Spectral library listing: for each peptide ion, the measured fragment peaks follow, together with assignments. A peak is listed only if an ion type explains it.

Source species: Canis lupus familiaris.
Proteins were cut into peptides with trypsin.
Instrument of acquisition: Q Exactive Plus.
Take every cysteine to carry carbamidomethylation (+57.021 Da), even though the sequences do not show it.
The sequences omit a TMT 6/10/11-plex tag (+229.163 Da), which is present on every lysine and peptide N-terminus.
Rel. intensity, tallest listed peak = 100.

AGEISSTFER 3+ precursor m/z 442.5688
<pre>
102.0551 11.4 imm. E
112.0872 8.1 imm. R-NH3
120.0810 33.5 imm. F
158.0927 12.2 y1-NH3
175.1189 44.0 y1
230.1701 100.0 cleaved tag
273.2122 10.6 a1
301.2069 20.3 b1
330.2342 18.9 a2
358.2292 48.4 b2
451.2300 12.4 y3
459.2741 28.4 a3
487.2695 69.4 b3
552.2820 7.8 y4
572.3576 5.2 a4
600.3536 7.7 b4
639.3078 11.6 y5
726.3345 9.3 y6
</pre>
Assignment confidence: very strong, 99%

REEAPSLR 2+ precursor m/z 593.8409
<pre>
112.0872 9.5 imm. R-NH3
158.0924 15.1 y1-NH3
175.1189 96.8 y1
230.1700 100.0 cleaved tag
386.2705 10.9 b1
543.3248 14.4 y5
584.8364 15.9 precursor-H2O(2+)
585.3282 81.9 precursor-NH3(2+)
627.3273 11.5 b3-NH3
644.3621 9.0 b3
672.3694 8.7 y6
698.3664 13.5 b4-NH3
801.4185 15.8 y7
881.4718 7.2 b6-H2O
899.4725 7.5 b6
</pre>
Assignment confidence: very strong, 99%

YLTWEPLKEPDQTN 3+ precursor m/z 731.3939
<pre>
101.0714 8.8 imm. Q
102.0553 12.0 imm. E
133.0607 22.2 y1
136.0757 15.0 imm. Y
159.0917 24.4 imm. W
217.0820 5.2 y2-NH3
230.1702 100.0 cleaved tag
234.1081 8.4 y2
341.1447 10.0 int(PDQ)
365.2388 7.8 a1
393.2330 23.5 b1
506.3181 16.6 b2
568.4039 7.9 int(PLK)
574.2476 4.9 y5
589.3539 13.6 b3-H2O
607.3664 27.2 b3
697.4437 13.0 int(EPLK)
745.4420 10.3 b8(2+)
793.4402 16.5 b4
809.9671 9.6 b9(2+)
909.5214 4.9 int(PLKEPD)
922.4855 20.4 b5
</pre>
Assignment confidence: very strong, 99%